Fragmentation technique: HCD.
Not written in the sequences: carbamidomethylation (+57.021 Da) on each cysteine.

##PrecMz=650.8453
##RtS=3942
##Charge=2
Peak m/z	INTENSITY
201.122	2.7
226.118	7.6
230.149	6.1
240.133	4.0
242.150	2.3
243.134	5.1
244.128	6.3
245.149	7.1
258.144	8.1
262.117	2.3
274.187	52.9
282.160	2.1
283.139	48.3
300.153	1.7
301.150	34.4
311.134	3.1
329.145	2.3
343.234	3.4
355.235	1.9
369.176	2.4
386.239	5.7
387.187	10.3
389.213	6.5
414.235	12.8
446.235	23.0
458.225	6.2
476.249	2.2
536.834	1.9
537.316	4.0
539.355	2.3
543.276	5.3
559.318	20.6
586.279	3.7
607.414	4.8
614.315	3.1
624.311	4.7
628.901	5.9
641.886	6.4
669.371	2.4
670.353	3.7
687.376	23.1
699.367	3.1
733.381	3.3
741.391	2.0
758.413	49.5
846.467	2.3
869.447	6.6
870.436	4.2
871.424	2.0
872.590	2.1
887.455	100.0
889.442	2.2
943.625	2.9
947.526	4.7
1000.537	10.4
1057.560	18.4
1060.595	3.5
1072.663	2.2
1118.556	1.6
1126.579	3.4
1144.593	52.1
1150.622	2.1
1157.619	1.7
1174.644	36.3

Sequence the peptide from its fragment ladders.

The neutral mass is 1299.676 Da for the 2+ precursor at m/z 650.8453.

y series (read from the C-terminus; start 19.018, water plus a proton):
y2 274.187: +255.169 = a gap consistent with R + V
y3 389.213: +115.026 = D
y4 446.235: +57.022 = G
y5 559.318: +113.083 = L/I
y6 687.376: +128.058 = Q
y7 758.413: +71.037 = A
y8 887.455: +129.042 = E
y9 1000.537: +113.082 = L/I
y10 1057.560: +57.023 = G
y11 1144.593: +87.033 = S
From the final y ion to the whole peptide (MH+): 156.09 = a gap consistent with R, or G + V

Take a proton (1.007) as the start and read the b series from the N-terminus:
b2 244.128: +243.121 = a gap consistent with D + K, or G + W, or R + S
b3 301.150: +57.022 = G
b4 414.235: +113.085 = L/I
b5 543.276: +129.041 = E
b6 614.315: +71.039 = A
b(n) 1126.579: +512.264 = a gap, left open
From the last b ion to the whole peptide (MH+ - H2O): 156.09 = R

Across the two ladders, b 1126.579 to the complement of y 274.187: 99.08 = V

From these steps alone: [156.09]SGLEAQLGDVR. Leu and Ile weigh the same, so both are written L.

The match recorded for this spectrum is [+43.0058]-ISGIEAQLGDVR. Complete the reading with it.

156.09 = [+43.0058]-I (calculated 156.090)
The peptide's calculated mass is 1299.678 Da.

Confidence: 0.99
Fragment ions: 226.118 is b(2)-H2O | 240.133 is internal SGI-H2O | 242.150 is internal QL | 243.134 is internal IE | 244.128 is b(2) | 258.144 is internal SGI | 274.187 is y(2) | 283.139 is b(3)-H2O | 300.153 is internal GIE | 301.150 is b(3) | 311.134 is internal EAQ-H2O | 329.145 is internal EAQ | 386.239 is a(4) | 387.187 is internal SGIE | 389.213 is y(3) | 414.235 is b(4) | 446.235 is y(4) | 543.276 is b(5) | 559.318 is y(5) | 614.315 is b(6) | 669.371 is y(6)-H2O | 670.353 is y(6)-NH3 | 687.376 is y(6) | 741.391 is y(7)-NH3 | 758.413 is y(7) | 869.447 is y(8)-H2O | 870.436 is y(8)-NH3 | 887.455 is y(8) | 1000.537 is y(9) | 1057.560 is y(10) | 1126.579 is b(11) | 1144.593 is y(11)